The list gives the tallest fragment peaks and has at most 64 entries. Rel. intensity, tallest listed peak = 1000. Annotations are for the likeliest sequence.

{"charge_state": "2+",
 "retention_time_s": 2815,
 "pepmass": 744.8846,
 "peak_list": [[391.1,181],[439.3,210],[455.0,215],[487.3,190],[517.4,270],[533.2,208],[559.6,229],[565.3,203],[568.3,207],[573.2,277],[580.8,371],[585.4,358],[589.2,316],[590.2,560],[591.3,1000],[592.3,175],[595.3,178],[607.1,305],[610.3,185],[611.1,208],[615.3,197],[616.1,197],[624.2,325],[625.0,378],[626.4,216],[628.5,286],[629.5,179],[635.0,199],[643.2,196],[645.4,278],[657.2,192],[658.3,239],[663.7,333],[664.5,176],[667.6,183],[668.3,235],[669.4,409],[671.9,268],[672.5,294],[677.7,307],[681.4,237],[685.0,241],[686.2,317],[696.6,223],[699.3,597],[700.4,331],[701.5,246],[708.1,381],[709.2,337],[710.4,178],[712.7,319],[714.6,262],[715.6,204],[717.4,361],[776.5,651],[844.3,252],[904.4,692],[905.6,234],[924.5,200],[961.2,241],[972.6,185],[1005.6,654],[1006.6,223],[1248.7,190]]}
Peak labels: 517.4 -> y4; 645.4 -> y5; 776.5 -> y6; 904.4 -> y7; 1005.6 -> y8; 585.4 -> b6; 844.3 -> b8; 972.6 -> b9; 568.3 -> b6-NH3; 905.6 -> y7 M+1; 1006.6 -> y8 M+1
Top candidate: GAINQTQMQWLAK
Match probability: 0.99
Modified residues: none
Formula: C65H105N19O19S
Calculated monoisotopic mass: 1487.7555 Da
Precursor mass error: -0.6 ppm
Bond coverage: 5 of 12
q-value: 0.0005

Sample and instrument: The specimen is from Trypanosoma cruzi Dm28c. Experimental condition: strain: Dm28c; genotype: wild type. Digestion was done with trypsin. Spectrometer: LTQ Orbitrap XL ETD. MS2 resolution: low (0.5 m/z tolerance).